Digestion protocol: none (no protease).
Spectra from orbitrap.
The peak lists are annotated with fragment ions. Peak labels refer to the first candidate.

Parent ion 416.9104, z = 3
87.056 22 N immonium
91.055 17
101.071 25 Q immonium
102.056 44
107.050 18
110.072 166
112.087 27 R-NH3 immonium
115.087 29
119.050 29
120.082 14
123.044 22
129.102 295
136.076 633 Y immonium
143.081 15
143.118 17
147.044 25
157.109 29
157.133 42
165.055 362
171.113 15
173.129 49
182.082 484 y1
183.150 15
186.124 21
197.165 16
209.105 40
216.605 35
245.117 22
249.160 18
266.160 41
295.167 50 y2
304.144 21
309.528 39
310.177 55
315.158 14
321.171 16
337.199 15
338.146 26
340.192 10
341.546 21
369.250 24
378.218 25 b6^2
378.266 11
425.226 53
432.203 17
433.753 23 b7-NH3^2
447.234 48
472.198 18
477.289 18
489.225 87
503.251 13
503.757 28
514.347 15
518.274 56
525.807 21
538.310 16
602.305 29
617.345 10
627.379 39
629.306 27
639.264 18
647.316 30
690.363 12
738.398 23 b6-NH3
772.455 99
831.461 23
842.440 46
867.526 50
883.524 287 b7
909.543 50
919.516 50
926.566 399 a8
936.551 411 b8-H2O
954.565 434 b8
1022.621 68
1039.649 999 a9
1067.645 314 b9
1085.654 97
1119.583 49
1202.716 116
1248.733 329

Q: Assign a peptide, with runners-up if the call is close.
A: RLSNRQKALY
Match probability: 99%
Other contenders: n/a
Probably co-isolated: RM(+15.99)QGLEAHKY (3+, m/z 416.88): b2 304.144; y2 310.177; b3 432.203; y3 447.234; b4 489.225; y4 518.274; b5 602.305; y5 647.316